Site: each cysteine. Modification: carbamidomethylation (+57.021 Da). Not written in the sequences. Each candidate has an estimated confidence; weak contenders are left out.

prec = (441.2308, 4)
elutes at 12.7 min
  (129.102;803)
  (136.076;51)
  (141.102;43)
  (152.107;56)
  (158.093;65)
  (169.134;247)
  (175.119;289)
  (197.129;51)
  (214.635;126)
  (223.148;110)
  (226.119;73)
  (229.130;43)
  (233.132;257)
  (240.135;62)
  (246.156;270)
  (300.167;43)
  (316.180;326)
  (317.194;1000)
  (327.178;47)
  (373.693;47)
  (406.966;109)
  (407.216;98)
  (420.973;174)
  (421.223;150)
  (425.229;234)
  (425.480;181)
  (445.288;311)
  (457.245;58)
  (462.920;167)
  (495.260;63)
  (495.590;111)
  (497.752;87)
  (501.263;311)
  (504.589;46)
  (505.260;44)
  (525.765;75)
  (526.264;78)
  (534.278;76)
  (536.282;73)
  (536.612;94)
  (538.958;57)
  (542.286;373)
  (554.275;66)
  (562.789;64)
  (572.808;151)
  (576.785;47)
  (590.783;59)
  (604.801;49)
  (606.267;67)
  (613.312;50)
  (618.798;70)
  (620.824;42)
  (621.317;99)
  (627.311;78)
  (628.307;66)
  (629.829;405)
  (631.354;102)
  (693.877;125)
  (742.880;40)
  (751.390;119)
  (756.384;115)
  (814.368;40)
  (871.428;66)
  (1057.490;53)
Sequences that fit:
#1 M(ox)IDKNLREDGEKAAR - confident, 99%
Modified residues: oxidation on M1 | Formula: C71H124N24O26S | Cleavages seen: 11 of 14 | From protein: Guanine nucleotide-binding protein G(i) subunit alpha-2 (GNAI2, P04899) | Residues: 18-32 | Organism: Homo sapiens | Residues whose order the peaks leave open: L6-E8, G10-E11
Matched peaks:
  (129.102;803) [unknown]
  (136.076;51) [unknown]
  (141.102;43) [unknown]
  (152.107;56) [unknown]
  (158.093;65) [y1-NH3+]
  (169.134;247) [unknown]
  (175.119;289) [y1+]
  (197.129;51) [b2-CH4SO+]
  (214.635;126) [y4-NH3++]
  (223.148;110) [y4++]
  (226.119;73) [unknown]
  (229.130;43) [y2-NH3+]
  (233.132;257) [a2+]
  (240.135;62) [unknown]
  (246.156;270) [y2+]
  (300.167;43) [y3-NH3+]
  (316.180;326) [y6++]
  (317.194;1000) [y3+]
  (327.178;47) [unknown]
  (373.693;47) [y7++]
  (406.966;109) [unknown]
  (407.216;98) [unknown]
  (420.973;174) [unknown]
  (421.223;150) [unknown]
  (425.229;234) [p-CH4SO++++]
  (425.480;181) [p-CH4SO++++ isotope]
  (445.288;311) [y4+]
  (457.245;58) [unknown]
  (462.920;167) [y12+++]
  (495.260;63) [unknown]
  (495.590;111) [unknown]
  (497.752;87) [unknown]
  (501.263;311) [y13+++]
  (504.589;46) [unknown]
  (505.260;44) [unknown]
  (525.765;75) [unknown]
  (526.264;78) [unknown]
  (534.278;76) [unknown]
  (536.282;73) [unknown]
  (536.612;94) [unknown]
  (538.958;57) [y14+++]
  (542.286;373) [unknown]
  (554.275;66) [unknown]
  (562.789;64) [unknown]
  (572.808;151) [y10++]
  (576.785;47) [unknown]
  (590.783;59) [unknown]
  (604.801;49) [unknown]
  (606.267;67) [unknown]
  (613.312;50) [unknown]
  (618.798;70) [unknown]
  (620.824;42) [y11-H2O++]
  (621.317;99) [y11-NH3++]
  (627.311;78) [unknown]
  (628.307;66) [unknown]
  (629.829;405) [y11++]
  (631.354;102) [y6+]
  (693.877;125) [y12++]
  (742.880;40) [y13-NH3++]
  (751.390;119) [y13++]
  (756.384;115) [unknown]
  (814.368;40) [unknown]
  (871.428;66) [unknown]
  (1057.490;53) [unknown]

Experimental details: The biological material was derived from Homo sapiens. Recorded for this sample: clinical group: histologically normal; time: adult; material: natural killer cells; extract: basic reversed-phase peptide fractionation; method: basic reversed-phase fractionation, LTQ Orbitrap Elite; fraction: 18. The digest was prepared with trypsin. The fragments were produced by HCD.